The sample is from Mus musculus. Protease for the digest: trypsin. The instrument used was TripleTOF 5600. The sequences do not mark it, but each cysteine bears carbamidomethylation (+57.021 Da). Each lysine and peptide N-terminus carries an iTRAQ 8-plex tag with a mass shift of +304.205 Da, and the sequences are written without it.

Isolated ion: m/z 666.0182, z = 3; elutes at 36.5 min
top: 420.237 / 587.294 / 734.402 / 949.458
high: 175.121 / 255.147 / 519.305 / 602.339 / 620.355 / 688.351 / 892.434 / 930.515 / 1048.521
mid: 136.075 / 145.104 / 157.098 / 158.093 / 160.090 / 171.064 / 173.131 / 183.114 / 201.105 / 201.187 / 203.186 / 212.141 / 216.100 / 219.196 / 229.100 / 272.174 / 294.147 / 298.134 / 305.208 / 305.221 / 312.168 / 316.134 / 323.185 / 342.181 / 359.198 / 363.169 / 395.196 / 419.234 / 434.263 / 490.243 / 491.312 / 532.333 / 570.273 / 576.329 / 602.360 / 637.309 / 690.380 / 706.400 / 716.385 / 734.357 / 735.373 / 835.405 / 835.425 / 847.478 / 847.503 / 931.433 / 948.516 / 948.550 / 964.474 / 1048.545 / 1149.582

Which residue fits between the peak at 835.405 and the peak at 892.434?
The residue mass of glycine (G) is 57.021, which matches the gap of 57.029.

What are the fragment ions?
157.098 is internal VG | 158.093 is y1-NH3 | 175.121 is y1 | 201.105 is internal PM-CO | 229.100 is internal PM | 255.147 is y2-NH3 | 272.174 is y2 | 294.147 is y5^2 | 316.134 is internal PMS | 342.181 is y3-NH3 | 359.198 is y3 | 420.237 is b1 | 490.243 is y4 | 491.312 is a2 | 519.305 is b2 | 570.273 is y5-NH3 | 587.294 is y5 | 602.339 is b3-H2O | 620.355 is b3 | 688.351 is y6 | 706.400 is a4 | 716.385 is b4-H2O | 734.402 is b4 | 835.405 is y7 | 847.478 is b5 | 892.434 is y8 | 930.515 is b6-H2O | 931.433 is y9-H2O | 948.516 is b6 | 949.458 is y9 | 1048.521 is y10 | 1149.582 is y11

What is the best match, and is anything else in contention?
DVTNLTVGGFTPMSPR
Probability: 0.99

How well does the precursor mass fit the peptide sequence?
Compared with the calculated m/z (666.0207), the error amounts to -3.7 ppm.

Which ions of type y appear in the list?
y1, y2, y3, y4, y5, y6, y7, y8, y9, y10 and y11.